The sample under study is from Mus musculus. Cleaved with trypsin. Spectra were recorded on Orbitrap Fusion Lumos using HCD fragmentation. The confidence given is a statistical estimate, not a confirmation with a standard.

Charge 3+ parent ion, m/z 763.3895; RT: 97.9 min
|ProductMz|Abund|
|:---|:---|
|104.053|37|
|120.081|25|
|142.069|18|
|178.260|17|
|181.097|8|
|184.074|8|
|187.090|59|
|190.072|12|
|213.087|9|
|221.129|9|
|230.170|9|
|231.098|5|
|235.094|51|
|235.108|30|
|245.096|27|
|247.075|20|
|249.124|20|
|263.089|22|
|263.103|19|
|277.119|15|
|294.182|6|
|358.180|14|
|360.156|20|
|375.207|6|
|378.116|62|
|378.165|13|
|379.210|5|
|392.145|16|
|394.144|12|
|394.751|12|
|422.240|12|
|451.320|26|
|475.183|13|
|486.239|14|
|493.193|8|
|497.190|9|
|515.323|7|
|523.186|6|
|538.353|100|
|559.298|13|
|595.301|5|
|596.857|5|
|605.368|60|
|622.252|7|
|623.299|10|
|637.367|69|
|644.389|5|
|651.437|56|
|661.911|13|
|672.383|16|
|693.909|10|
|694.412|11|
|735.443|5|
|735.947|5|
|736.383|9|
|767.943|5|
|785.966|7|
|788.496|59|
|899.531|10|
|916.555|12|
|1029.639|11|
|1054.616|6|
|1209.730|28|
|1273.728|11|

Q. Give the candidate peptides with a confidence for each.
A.
1) MMDFETFLPM(ox)LQHISK(tmtpro)	0.90
2) MMDFETFLP(ox)MLQHISK(tmtpro)	0.10

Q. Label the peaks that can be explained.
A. {"104.053": "M immonium", "120.081": "F immonium", "213.087": "int. ET-H2O", "221.129": "int. TF-CO", "231.098": "int. ET", "235.094": "a2", "235.108": "int. DF-CO", "245.096": "int. PM(ox)", "247.075": "int. MD", "249.124": "int. TF", "263.089": "b2", "263.103": "int. DF", "277.119": "int. FE", "358.180": "int. LPM(ox)", "360.156": "int. FET-H2O", "378.116": "b3", "378.165": "int. FET", "379.210": "int. LQH", "392.145": "int. DFE", "394.144": "int. MDF", "394.751": "y4++", "451.320": "y1", "486.239": "int. PM(ox)LQ", "493.193": "int. DFET", "515.323": "y6++", "523.186": "int. MDFE", "538.353": "y2", "605.368": "y8-CH4SO++", "623.299": "int. PM(ox)LQH", "637.367": "y8++", "651.437": "y3", "661.911": "y9-CH4SO++", "693.909": "y9++", "694.412": "y9++ M+1", "736.383": "int. PM(ox)LQHI", "788.496": "y4", "899.531": "y5-NH3", "916.555": "y5", "1029.639": "y6", "1209.730": "y8-CH4SO", "1273.728": "y8"}

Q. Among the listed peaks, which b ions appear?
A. b2 and b3.